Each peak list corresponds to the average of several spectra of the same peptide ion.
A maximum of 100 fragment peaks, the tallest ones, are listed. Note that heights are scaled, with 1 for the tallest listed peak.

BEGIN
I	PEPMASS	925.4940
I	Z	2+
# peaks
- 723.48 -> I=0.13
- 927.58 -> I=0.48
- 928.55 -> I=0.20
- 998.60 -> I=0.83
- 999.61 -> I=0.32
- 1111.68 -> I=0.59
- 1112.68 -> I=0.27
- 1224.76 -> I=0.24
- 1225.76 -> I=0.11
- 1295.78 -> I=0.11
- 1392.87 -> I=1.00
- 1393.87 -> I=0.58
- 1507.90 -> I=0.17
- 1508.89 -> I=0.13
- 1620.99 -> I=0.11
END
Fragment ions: y6 = 723.48 | y8 +GF = 927.58 | y9 +A = 998.60 | y10 +I = 1111.68 | y11 +L = 1224.76 | y12 +A = 1295.78 | y13 +P = 1392.87 | y14 +D = 1507.90 | y15 +L = 1620.99 | y8 M+1 = 928.55 | y9 M+1 = 999.61 | y10 M+1 = 1112.68 | y11 M+1 = 1225.76 | y13 M+1 = 1393.87 | y14 M+1 = 1508.89
Possible peptides:
#1 TQLDPALIAGFTVQYGR (high)
Molecular formula: C84H132N22O25; Explained intensity: 100%; Stretches of unproven order: T1-Q2, G10-F11, T12-R17

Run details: The material is from Zea mays. Acquired with HCD fragmentation. Fragment m/z values are accurate only to about 0.5.